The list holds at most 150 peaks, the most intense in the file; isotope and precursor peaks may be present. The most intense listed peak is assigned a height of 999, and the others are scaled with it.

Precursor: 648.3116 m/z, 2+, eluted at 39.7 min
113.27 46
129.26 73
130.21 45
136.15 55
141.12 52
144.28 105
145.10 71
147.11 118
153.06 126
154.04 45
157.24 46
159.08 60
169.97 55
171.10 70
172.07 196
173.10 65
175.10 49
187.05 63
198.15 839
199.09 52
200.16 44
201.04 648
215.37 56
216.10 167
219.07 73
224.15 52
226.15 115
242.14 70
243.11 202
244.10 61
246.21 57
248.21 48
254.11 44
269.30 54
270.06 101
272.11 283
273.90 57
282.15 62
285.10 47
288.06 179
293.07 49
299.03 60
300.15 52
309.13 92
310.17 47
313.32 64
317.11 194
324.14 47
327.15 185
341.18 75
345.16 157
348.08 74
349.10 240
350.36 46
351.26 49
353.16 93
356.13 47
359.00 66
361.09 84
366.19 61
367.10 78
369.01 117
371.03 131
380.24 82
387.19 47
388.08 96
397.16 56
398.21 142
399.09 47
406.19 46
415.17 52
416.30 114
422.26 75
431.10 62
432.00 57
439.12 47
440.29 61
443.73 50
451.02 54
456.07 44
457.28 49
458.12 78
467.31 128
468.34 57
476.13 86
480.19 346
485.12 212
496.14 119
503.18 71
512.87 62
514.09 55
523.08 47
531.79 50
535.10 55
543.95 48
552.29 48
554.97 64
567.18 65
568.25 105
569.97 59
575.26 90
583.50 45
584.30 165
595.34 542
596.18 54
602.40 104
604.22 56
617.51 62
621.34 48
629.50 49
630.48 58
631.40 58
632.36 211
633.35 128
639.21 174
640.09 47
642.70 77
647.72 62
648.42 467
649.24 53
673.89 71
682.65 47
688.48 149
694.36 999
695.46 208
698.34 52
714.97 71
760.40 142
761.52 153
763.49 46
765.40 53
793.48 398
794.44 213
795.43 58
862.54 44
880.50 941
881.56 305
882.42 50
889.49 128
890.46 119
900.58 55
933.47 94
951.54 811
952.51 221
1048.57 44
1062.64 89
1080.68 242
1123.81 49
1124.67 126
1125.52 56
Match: GSAEASVVDMTTK
Certainty: very high, 99%
Lower-ranked matches: none
Modifications: none; Elemental formula: C52H90N14O22S; Calculated monoisotopic mass: 1294.6075 Da; Error: +0.9 ppm; Explained intensity: 43%; Backbone bonds with an ion: 9 of 12; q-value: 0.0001; Species: Methylorubrum extorquens; Precursor neutral mass: 1294.609 Da; Stretches of unproven order: G1-A3, M10-T11
Assignments:
147.11	y1
198.15	b3-H2O
216.10	b3
248.21	y2
317.11	a4
327.15	b4-H2O
345.16	b4
398.21	b5-H2O
399.09	b5-H2O isotope
416.30	b5
480.19	y4
503.18	b6
584.30	b7-H2O
595.34	y5
596.18	y5 isotope
602.40	b7
639.21	precursor-H2O++
694.36	y6
695.46	y6 isotope
793.48	y7
794.44	y7 isotope
880.50	y8
881.56	y8 isotope
933.47	y9-H2O
951.54	y9
952.51	y9 isotope
1048.57	b11
1080.68	y10

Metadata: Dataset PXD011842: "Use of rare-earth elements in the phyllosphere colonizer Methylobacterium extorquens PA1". Sample: Methylorubrum extorquens PA1. Sample details: strain: PA1; material: bacterial cells; setting: in planta (Arabidopsis thaliana phyllosphere). The protein sample was treated with trypsin for digestion. Instrument: Orbitrap Fusion (fragmentation by HCD). MS2 resolution: low (0.5 m/z tolerance).